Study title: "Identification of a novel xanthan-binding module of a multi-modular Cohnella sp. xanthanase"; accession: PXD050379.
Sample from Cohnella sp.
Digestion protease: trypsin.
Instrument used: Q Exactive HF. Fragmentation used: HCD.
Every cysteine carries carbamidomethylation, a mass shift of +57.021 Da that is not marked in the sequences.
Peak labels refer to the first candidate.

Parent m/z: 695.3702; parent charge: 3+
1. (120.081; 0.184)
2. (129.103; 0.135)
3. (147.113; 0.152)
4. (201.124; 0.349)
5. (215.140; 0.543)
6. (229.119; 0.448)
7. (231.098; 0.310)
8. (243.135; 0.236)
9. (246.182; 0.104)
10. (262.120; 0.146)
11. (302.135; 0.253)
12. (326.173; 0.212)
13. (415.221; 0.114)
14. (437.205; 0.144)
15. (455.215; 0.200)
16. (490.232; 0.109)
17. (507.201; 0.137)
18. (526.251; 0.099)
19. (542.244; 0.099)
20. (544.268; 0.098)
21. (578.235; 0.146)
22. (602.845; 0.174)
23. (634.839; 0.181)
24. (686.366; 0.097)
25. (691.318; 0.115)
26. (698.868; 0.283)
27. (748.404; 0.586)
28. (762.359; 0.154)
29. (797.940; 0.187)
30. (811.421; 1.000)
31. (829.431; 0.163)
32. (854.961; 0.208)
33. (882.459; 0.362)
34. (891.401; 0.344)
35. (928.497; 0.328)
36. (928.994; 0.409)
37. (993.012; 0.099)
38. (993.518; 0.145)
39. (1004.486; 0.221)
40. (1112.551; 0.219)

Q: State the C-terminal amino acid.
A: Lysine, symbol K.

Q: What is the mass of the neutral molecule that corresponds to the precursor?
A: In daltons, 2083.089, from (m/z − 1.00728) × 3.

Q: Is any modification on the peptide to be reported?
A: No, none to report.

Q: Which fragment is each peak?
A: y1+ +K 147.113; y2+ +V 246.182; y12++ 634.839; y13++ +Q 698.868; y14++ +V 748.404; y15++ +V 797.940; y16++ +N 854.961; y17++ +F 928.497; y18++ +E 993.012; b2+ +VE 229.119; b4+ +FN 490.232; y1-H2O+ 129.103; a2+ 201.124; F immonium 120.081; y17++ M+1 928.994; y18++ M+1 993.518

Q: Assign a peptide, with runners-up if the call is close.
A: VEFNVVQGNRGPQAENVVK (firm, 99%)

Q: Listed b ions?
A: b2 and b4.

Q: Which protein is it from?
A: Cold-shock protein (KB449_26725, A0ABT6TNZ9, Cohnella hashimotonis), residues 48 to 66.